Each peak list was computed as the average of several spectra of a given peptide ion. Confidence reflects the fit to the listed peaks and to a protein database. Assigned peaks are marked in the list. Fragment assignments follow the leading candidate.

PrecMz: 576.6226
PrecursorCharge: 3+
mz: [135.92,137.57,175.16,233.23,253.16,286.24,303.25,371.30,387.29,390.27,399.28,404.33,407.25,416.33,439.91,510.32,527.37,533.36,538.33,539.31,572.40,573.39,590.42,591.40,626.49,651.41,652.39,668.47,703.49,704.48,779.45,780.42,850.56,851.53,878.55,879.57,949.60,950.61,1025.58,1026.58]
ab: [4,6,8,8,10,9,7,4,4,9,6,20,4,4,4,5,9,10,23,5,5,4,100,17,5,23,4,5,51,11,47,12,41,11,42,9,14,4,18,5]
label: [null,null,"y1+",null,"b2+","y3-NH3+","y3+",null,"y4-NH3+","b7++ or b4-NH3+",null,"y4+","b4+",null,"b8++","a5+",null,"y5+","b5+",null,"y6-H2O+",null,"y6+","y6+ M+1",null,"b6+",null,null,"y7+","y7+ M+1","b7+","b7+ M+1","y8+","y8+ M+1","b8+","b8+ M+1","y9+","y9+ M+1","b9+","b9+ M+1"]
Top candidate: DHPGMIQVFLGETGAR
Estimated confidence: 99%
Modifications: none
Calculated monoisotopic mass: 1726.8461 Da
Bonds covered: 12 of 15

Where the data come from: The sample comes from Zea mays. Fragmentation method: HCD. Low-resolution MS/MS; allow 0.5 m/z on fragment masses.